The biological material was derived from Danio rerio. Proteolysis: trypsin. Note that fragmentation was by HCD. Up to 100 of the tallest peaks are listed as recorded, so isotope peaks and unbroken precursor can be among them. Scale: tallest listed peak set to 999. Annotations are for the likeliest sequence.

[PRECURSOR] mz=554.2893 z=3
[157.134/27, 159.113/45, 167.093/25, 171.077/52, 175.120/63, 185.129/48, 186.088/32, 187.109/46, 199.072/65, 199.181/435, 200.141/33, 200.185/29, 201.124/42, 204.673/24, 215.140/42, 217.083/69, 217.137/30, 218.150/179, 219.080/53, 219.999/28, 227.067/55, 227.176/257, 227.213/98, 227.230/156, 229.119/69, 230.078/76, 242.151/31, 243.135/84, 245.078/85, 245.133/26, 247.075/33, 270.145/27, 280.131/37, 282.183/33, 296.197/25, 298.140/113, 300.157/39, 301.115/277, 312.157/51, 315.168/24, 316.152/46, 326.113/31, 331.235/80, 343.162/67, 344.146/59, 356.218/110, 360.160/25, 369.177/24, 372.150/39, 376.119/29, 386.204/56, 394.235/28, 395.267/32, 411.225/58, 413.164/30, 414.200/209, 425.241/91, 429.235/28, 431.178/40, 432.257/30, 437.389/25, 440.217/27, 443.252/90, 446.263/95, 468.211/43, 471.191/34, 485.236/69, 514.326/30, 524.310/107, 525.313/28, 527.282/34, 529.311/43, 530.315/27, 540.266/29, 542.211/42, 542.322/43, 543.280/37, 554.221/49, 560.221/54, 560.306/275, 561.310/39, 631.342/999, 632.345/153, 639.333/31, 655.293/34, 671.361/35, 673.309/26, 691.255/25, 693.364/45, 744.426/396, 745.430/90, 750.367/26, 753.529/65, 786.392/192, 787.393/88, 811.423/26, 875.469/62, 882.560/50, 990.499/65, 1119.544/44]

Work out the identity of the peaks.
* 157.134 = internal LA-CO
* 159.113 = internal SV-CO
* 185.129 = internal LA
* 186.088 = internal AN
* 187.109 = internal SV
* 199.072 = internal ES-H2O
* 199.181 = a2
* 200.141 = y2-H2O
* 200.185 = a2 M+1
* 201.124 = y2-NH3
* 215.140 = internal LE-CO
* 217.083 = internal ES
* 217.137 = internal ML-CO
* 218.150 = y2
* 219.080 = internal DM-CO
* 227.067 = internal ED-H2O
* 227.176 = b2
* 229.119 = internal VE
* 230.078 = internal ND
* 243.135 = internal LE
* 245.078 = internal ED
* 245.133 = internal ML
* 247.075 = internal DM
* 298.140 = internal ESV-H2O
* 300.157 = internal DIA
* 301.115 = internal AND
* 316.152 = internal ESV
* 331.235 = y3
* 343.162 = internal NDI
* 344.146 = internal VED
* 356.218 = b3
* 360.160 = internal DML
* 376.119 = internal EDM
* 414.200 = internal LAND
* 425.241 = b4-H2O
* 429.235 = y4-NH3
* 431.178 = internal SVED
* 443.252 = b4
* 446.263 = y4
* 514.326 = a5
* 524.310 = b5-H2O
* 525.313 = b5-H2O M+1
* 542.322 = b5
* 543.280 = y5-NH3
* 560.306 = y5
* 561.310 = y5 M+1
* 631.342 = y6
* 632.345 = y6 M+1
* 671.361 = b6
* 744.426 = y7
* 745.430 = y7 M+1
* 786.392 = b7
* 787.393 = b7 M+1
* 875.469 = y8
* 990.499 = y9
* 1119.544 = y10

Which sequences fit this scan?
* LLESVEDMLANDIAK, 99%

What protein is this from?
EH domain-containing protein 1 (ehd1b, Q66HW2), residues 377 to 391.

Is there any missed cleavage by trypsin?
No, none.